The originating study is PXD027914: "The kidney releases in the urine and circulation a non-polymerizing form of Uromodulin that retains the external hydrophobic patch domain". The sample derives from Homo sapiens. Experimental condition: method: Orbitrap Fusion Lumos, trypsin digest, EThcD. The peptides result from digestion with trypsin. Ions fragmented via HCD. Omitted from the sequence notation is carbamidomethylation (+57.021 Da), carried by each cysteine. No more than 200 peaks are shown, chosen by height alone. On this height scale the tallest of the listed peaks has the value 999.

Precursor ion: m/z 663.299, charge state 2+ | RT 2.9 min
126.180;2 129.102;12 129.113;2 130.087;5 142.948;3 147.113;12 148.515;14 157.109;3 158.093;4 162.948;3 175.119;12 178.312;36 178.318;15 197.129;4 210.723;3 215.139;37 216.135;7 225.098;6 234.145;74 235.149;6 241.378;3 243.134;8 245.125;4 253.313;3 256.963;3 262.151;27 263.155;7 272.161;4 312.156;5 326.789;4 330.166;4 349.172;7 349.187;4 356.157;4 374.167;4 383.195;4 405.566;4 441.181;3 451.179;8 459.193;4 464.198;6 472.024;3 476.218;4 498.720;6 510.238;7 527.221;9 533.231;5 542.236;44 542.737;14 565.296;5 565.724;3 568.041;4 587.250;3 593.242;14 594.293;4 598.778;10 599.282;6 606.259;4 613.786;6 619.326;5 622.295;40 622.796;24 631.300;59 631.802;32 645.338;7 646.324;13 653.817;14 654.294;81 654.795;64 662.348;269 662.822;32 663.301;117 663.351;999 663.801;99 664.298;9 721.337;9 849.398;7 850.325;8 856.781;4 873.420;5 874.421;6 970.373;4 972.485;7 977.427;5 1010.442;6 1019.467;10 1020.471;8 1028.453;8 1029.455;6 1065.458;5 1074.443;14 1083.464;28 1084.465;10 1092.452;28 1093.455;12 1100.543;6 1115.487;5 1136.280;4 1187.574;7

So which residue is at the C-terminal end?
K, lysine.

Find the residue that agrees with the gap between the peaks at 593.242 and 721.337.
Measured gap 128.095 versus residue mass 128.095: a match to lysine (K).

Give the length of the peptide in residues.
It has 11 residues.

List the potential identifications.
1) EISM[Oxidation]QKEDDSK (prob. 0.99)

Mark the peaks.
129.102: y1-H2O, 130.087: y1-NH3, 147.113: y1, 215.139: a2, 216.135: y2-H2O, 234.145: y2, 235.149: y2 13C, 243.134: b2, 312.156: b3-H2O, 330.166: b3, 349.172: y3, 459.193: b4-H2O, 464.198: y4, 476.218: internal ISM[Oxidation]Q, 498.720: y8^2+, 510.238: y9-CH4SO^2+, 533.231: y9-H2O^2+, 542.236: y9^2+, 542.737: y9^2+ 13C, 587.250: b5-H2O, 593.242: y5, 598.778: y10^2+, 599.282: y10^2+ 13C, 631.300: p-CH4SO^2+, 631.802: p-CH4SO^2+ 13C, 654.294: p-H2O^2+, 654.795: p-H2O^2+ 13C, 663.301: p^2+, 663.801: p^2+ 13C, 664.298: p^2+ 13C2, 721.337: y6, 849.398: y7, 977.427: b8, 1019.467: y9-CH4SO, 1020.471: y9-CH4SO 13C, 1028.453: b9-CH4SO, 1029.455: b9-CH4SO 13C, 1065.458: y9-H2O, 1074.443: b9-H2O, 1083.464: y9, 1084.465: y9 13C, 1092.452: b9, 1093.455: b9 13C, 1115.487: b10-CH4SO

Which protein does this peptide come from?
Desmoplakin (DSP, P15924), residues 1223 to 1233.